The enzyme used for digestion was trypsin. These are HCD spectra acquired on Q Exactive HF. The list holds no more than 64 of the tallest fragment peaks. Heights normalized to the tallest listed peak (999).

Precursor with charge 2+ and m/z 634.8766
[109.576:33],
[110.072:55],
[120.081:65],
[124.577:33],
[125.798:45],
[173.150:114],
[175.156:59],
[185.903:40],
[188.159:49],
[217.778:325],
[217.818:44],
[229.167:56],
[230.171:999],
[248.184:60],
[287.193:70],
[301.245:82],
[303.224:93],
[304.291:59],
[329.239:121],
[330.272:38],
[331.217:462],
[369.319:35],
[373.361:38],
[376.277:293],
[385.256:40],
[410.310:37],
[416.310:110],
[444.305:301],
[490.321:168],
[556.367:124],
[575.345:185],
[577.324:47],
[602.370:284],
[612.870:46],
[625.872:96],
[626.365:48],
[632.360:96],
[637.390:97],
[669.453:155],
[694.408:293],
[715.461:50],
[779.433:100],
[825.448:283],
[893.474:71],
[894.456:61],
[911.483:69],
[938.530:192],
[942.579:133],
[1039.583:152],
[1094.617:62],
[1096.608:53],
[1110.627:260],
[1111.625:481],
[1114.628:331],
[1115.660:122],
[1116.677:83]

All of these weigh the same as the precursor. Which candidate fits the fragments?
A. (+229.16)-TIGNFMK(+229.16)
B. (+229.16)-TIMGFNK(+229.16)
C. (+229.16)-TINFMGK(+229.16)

Answer: B
Matches (b and y ions) = 6 for A, 12 for B and 6 for C.

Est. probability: 0.99
Fragment matches:
F immonium	120.081
tag ion	230.171
a1	303.224
b1	331.217
y1	376.277
a2	416.310
b2	444.305
y2	490.321
b3	575.345
prec-18^2+	625.872
prec-17^2+	626.365
b4	632.360
y3	637.390
y4	694.408
b5	779.433
y5	825.448
b6	893.474
y6	938.530